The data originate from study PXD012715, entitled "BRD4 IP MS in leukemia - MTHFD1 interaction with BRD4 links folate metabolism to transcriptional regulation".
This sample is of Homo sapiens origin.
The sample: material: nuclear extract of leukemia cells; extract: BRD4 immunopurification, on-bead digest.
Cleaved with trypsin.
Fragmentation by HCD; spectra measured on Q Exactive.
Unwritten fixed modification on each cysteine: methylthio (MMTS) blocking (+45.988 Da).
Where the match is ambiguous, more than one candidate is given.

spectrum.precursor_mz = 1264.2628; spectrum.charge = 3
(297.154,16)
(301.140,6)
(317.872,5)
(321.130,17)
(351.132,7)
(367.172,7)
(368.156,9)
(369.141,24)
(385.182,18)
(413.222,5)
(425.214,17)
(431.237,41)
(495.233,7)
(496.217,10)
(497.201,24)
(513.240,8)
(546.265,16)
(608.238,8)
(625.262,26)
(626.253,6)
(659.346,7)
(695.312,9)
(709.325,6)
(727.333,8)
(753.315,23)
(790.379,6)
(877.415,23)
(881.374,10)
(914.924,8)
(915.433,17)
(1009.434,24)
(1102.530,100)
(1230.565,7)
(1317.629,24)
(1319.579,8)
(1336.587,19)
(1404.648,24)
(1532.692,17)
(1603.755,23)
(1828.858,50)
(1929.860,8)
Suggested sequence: (pyro)-QEQQQQQQQQAAAVAAAATPQAQSSQPQSMLDQQR
Certainty: 0.99
Elemental formula: C153H248N52O59S | Intensity explained: 83% | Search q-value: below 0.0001 | Species: Homo sapiens | Observed mass: 3789.767 Da | Order taken from the database: Q1-Q3, Q9-A11, A12-T19, P20-Q21, S25-Q26, P27-Q28, Q33-R35
Annotated peaks:
297.154 int(PQA)
351.132 b_3-H2O
369.141 b_3
385.182 int(QQQ)
413.222 y_3-H2O
425.214 int(PQAQ)
431.237 y_3
497.201 b_4
513.240 int(QQQQ)
546.265 y_4
608.238 b_5-NH3
625.262 b_5
659.346 y_5
753.315 b_6
790.379 y_6
877.415 y_7
881.374 b_7
914.924 y_16(2+)
1009.434 b_8
1102.530 y_9
1317.629 y_11
1319.579 b_11-NH3
1336.587 b_11
1404.648 y_12
1532.692 y_13
1603.755 y_14
1828.858 y_16